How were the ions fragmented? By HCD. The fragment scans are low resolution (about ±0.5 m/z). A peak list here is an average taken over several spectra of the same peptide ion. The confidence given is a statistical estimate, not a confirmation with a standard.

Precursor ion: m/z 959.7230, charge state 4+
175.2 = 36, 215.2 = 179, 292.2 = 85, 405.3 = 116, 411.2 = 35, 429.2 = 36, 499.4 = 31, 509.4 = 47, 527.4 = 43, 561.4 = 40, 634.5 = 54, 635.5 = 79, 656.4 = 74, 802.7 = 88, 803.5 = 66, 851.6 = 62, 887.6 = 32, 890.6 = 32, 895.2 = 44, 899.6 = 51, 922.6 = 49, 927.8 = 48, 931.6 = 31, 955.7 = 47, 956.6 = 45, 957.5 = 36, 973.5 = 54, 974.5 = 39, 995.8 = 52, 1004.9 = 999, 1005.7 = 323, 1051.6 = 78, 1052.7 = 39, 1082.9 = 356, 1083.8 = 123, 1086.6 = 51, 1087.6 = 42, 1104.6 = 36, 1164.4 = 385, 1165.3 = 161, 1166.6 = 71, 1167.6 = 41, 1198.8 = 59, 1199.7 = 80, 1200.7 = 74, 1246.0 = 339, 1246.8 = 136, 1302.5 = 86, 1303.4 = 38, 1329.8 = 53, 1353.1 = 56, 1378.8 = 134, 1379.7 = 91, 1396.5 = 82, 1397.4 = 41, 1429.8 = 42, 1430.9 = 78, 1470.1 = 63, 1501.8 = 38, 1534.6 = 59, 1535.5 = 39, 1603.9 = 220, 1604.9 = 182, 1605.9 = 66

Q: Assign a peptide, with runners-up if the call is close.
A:
  ELPDNTVEFSTLYYGVPGHLPKPDDEASESILFR	very strong

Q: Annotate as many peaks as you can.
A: 175.2 = y1, 215.2 = a2, 635.5 = y5, 802.7 = y14++, 851.6 = y7, 922.6 = y8, 1004.9 = y18++, 1051.6 = y9, 1052.7 = y9 isotope, 1082.9 = y20++, 1104.6 = a10, 1164.4 = y21++, 1246.0 = y22++, 1302.5 = y23++, 1329.8 = b12-NH3, 1378.8 = y12, 1379.7 = y12 isotope, 1396.5 = y25++, 1534.6 = y27++, 1603.9 = y14, 1604.9 = y14 isotope

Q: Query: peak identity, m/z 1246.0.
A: m/z 1246.0 corresponds to y22++, i.e. the last 22 residues (YYGVPGHLPKPDDEASESILFR), charge 2+.